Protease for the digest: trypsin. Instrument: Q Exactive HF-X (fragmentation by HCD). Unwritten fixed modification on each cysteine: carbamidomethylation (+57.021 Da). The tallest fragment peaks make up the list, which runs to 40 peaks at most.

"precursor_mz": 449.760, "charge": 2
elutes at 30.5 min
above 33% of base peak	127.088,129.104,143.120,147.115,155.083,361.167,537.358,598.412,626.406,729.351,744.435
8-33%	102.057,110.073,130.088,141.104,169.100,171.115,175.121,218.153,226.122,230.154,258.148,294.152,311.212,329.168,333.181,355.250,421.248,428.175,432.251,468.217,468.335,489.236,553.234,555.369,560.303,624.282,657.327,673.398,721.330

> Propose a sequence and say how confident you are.
GPAINEVAK
Confidence: 0.99

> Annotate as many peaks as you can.
imm. E (102.057), a2 (127.088), y1-18 (129.104), y1-17 (130.088), y1 (147.115), b2 (155.083), y2 (218.153), b3 (226.122), y8^2+ (421.248), y6 (673.398), y7 (744.435)
Another precursor seems to contribute: RVVISAPASGDM[Oxidation]K, charge 3, m/z 449.58; its peaks: y2 (294.152), b3 (355.250), b4 (468.335), y5 (553.234), b5 (555.369), b6 (626.406), y7 (721.330)